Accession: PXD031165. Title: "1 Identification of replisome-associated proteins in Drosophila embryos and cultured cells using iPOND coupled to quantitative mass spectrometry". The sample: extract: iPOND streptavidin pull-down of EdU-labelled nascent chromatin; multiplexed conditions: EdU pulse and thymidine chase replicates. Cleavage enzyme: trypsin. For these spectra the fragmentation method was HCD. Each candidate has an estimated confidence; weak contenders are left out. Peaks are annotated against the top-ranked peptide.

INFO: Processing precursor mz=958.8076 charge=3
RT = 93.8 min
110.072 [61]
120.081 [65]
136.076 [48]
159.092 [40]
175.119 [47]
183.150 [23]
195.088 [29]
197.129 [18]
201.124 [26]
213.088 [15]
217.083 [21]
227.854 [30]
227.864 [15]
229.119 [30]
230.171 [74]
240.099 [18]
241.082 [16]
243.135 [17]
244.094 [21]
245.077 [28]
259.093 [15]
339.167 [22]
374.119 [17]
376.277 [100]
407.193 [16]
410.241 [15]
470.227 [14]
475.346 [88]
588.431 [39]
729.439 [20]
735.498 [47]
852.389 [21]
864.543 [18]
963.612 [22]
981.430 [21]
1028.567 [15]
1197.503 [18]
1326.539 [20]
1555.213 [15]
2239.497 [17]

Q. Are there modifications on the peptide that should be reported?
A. Yes (a TMT 6/10/11-plex tag on K23).

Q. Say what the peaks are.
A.
376.277: y1 +K(+229.16)
475.346: y2 +V
588.431: y3 +L
735.498: y4 +F
864.543: y5 +E
963.612: y6 +V
195.088: b2 +GH
852.389: b8
981.430: b9 +E
1197.503: b11 +TD
1326.539: b12 +E
201.124: internal EV-CO
217.083: internal DT
229.119: internal EV
241.082: internal EE-H2O
243.135: internal LE
245.077: internal DE
259.093: internal EE
374.119: internal DEE
110.072: H immonium
120.081: F immonium
230.171: cleaved tag

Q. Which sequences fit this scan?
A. GHVDTDNLETDEVDEEIVEFLVK(+229.16)
Conf.: secure, 99%
Alternative assignments: none

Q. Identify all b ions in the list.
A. b2, b8, b9, b11 and b12.

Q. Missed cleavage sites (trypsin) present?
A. Zero missed sites.